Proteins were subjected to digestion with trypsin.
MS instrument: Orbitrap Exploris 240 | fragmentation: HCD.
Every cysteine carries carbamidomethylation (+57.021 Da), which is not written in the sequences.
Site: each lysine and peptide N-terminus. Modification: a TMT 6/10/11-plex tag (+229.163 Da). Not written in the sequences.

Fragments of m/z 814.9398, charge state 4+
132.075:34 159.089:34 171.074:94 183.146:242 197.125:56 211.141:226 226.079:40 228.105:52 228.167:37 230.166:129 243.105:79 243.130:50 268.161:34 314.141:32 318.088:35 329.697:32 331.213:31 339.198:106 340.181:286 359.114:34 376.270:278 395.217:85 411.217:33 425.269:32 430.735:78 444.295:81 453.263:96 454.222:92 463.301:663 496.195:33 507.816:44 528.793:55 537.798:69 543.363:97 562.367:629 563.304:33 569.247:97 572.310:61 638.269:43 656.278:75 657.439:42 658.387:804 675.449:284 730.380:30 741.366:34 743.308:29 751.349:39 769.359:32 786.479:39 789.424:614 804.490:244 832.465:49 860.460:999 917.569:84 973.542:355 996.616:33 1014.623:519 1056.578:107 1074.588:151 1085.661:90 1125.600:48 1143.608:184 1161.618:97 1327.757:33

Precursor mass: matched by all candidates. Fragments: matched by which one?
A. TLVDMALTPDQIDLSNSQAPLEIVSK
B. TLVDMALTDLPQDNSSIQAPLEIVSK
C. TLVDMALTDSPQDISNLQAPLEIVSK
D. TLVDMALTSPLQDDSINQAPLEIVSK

D

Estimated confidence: near certain
Ions assigned:
  183.146 int. PL-CO
  211.141 int. PL
  230.166 cleaved tag
  243.105 int. NQ
  243.130 int. LE
  314.141 int. NQA
  318.088 int. DDS
  331.213 b1
  339.198 int. PLQ
  340.181 int. PLE
  359.114 int. QDD
  376.270 y1
  411.217 int. APLE
  444.295 b2
  453.263 int. PLEI
  454.222 int. PLQD
  463.301 y2
  507.816 y7^2+
  543.363 b3
  562.367 y3
  569.247 int. PLQDD
  656.278 int. PLQDDS
  657.439 y4-H2O
  658.387 b4
  675.449 y4
  786.479 y5-H2O
  789.424 b5
  804.490 y5
  832.465 a6
  860.460 b6
  917.569 y6
  973.542 b7
  996.616 y7-H2O
  1014.623 y7
  1056.578 b8-H2O
  1074.588 b8
  1085.661 y8
  1143.608 b9-H2O
  1161.618 b9
  1327.757 y10